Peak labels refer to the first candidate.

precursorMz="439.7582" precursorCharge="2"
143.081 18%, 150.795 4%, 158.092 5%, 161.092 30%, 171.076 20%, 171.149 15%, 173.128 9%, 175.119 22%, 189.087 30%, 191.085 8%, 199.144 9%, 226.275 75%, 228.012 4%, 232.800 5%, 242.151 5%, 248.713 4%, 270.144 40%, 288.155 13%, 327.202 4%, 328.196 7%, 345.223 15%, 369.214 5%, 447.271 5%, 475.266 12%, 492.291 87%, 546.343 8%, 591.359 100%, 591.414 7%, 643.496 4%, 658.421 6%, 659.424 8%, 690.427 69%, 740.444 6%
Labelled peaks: 175.119 y_1+ +R, 345.223 y_3+ +GL, 492.291 y_4+ +F, 591.359 y_5+ +V, 690.427 y_6+ +V, 189.087 b_2+ +ST, 288.155 b_3+ +V, 158.092 y_1-NH3+, 328.196 y_3-NH3+, 475.266 y_4-NH3+, 171.076 b_2-H2O+, 270.144 b_3-H2O+, 369.214 b_4-H2O+, 161.092 a_2+, 171.149 VV-CO internal, 199.144 VV internal
Match: STVVFGLR (confidence 0.99)
Modifications: none
Backbone bonds with an ion: 5 of 7
Order not fixed by the main ion series: S1-T2, G6-L7

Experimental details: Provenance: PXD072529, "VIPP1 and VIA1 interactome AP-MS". Species in the dataset: Synechocystis sp. PCC 6803 and Chlamydomonas reinhardtii. Recorded for this sample: extract: co-immunoprecipitation eluate, in-gel trypsin digest. Protein cleavage by trypsin. Ions fragmented via HCD.